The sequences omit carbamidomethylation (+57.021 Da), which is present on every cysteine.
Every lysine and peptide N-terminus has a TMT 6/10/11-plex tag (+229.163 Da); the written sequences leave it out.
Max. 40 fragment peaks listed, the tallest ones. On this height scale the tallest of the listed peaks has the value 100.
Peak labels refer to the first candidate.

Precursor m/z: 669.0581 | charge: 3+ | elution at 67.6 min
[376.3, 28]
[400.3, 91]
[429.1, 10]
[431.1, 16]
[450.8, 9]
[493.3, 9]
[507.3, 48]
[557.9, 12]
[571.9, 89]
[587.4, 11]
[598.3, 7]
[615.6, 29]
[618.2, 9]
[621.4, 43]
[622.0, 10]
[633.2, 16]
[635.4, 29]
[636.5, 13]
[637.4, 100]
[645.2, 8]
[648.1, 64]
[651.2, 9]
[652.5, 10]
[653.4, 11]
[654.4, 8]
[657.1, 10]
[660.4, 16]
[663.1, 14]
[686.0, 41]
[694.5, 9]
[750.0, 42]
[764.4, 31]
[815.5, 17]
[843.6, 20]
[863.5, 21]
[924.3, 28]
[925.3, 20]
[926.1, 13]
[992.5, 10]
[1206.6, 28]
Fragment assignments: 376.3 y1 +K, 507.3 y2 +M, 635.4 y3 +Q, 764.4 y4 +Q(+0.98), 863.5 y5 +V, 992.5 y6 +E, 1206.6 y8 +TI, 587.4 b1 +K, 400.3 b3(2+) +PD, 450.8 b4(2+) +T, 571.9 b6(2+) +IE, 621.4 b7(2+) +V, 686.0 b8(2+) +Q(+0.98), 750.0 b9(2+) +Q, 815.5 b10(2+) +M, 652.5 y9-18(2+), 663.1 precursor-18(3+), 636.5 y3 13C
Candidate: KPDTIEVQ(+0.98)QMK
Confidence: 0.95
PTMs: deamidation on Q8 | Molecular formula: C80[13C]12H156N17[15N]3O26S | Theoretical neutral mass: 2004.1534 Da | Mass error: -0.5 ppm | Backbone bonds with an ion: 9 of 10 | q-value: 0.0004

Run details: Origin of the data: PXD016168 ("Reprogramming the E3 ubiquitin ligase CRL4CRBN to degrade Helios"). Origin (species): Homo sapiens. Experimental condition: run type: fraction series; strain: Jurkat; material: cells; health: T-cell acute lymphoblastic leukemia cell line; time: 4 hours; tmt channels: vehicle (DMSO) x3, ALV1 1 µM, ALV2 1 µM; fraction: 5. Digestion protease: trypsin. Spectra were recorded on Orbitrap Fusion Lumos using CID fragmentation. Fragment m/z values are accurate only to about 0.5.